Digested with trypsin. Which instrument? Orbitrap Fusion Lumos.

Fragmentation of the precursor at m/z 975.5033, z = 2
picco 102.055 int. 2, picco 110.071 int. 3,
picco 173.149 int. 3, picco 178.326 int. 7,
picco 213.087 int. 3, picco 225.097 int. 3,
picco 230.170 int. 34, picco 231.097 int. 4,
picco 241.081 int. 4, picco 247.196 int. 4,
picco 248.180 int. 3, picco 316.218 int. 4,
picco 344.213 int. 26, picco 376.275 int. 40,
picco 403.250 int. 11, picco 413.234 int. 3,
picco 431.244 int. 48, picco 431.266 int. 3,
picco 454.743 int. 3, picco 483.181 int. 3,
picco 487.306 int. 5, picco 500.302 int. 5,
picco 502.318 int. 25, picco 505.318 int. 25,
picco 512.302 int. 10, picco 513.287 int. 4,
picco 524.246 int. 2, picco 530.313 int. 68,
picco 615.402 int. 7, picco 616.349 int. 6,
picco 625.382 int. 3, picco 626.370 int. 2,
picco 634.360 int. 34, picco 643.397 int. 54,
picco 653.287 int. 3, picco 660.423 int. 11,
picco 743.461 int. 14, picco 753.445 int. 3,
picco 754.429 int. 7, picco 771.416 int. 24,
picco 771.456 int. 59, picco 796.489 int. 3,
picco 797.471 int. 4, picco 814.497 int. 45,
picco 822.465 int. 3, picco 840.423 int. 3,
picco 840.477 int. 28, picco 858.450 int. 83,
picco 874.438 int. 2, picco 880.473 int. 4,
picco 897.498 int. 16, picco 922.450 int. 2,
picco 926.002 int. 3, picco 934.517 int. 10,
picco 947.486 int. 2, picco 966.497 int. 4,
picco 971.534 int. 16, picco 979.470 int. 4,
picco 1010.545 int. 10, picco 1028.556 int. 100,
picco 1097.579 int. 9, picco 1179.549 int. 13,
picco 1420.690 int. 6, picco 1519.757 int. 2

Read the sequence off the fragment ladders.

The precursor m/z of 975.5033 at charge 2+ translates to a neutral mass of 1948.992 Da.

y series, C-terminal residue first, counted from water plus a proton (19.018):
y1 376.275: +357.257 = K(+229.16)
y2 505.318: +129.043 = E
y3 634.360: +129.042 = E
y4 771.416: +137.056 = H
y5 858.450: +87.034 = S
y6 971.534: +113.084 = L/I
y7 1028.556: +57.022 = G
y8 1179.549: +150.993 = C(+47.98)
y10 1420.690: +241.141 = maybe L/I + Q; order not shown
y11 1519.757: +99.067 = V
Between the last y ion and the whole peptide (MH+): 430.24 = maybe N + S, after taking off the terminal +229.16; order not shown

b series, reading in from the N-terminus, initial value a proton (1.007):
b1 344.213: +343.206 = N with the terminal +229.16
b2 431.244: +87.031 = S
b3 530.313: +99.069 = V
b4 643.397: +113.084 = L/I
b5 771.456: +128.059 = Q
b6 922.450: +150.994 = C(+47.98)
b7 979.470: +57.020 = G

Match = [+229.1629]-NSVLQC[+47.9847]GISHEEK[+229.1629], mass (calc.) = 1948.993 Da. The masses do not tell L from I, so that choice is not read from the ladders.

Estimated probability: 90%
Annotation: {"imm E": 102.055, "imm H": 110.071, "internal SH": 225.097, "intact tag": 230.170, "a1": 316.218, "b1": 344.213, "y1": 376.275, "a2": 403.250, "b2-H2O": 413.234, "b2": 431.244, "internal SHEE": 483.181, "y2-H2O": 487.306, "a3": 502.318, "y2": 505.318, "b3-H2O": 512.302, "b3-NH3": 513.287, "b3": 530.313, "a4": 615.402, "y3-H2O": 616.349, "b4-H2O": 625.382, "b4-NH3": 626.370, "y3": 634.360, "b4": 643.397, "a5": 743.461, "b5-H2O": 753.445, "b5-NH3": 754.429, "y4": 771.416, "b5": 771.456, "y5": 858.450, "b6": 922.450, "prec-H2O^2": 966.497, "y6": 971.534, "b7": 979.470, "y7-H2O": 1010.545, "y7": 1028.556, "y8": 1179.549, "y10": 1420.690, "y11": 1519.757}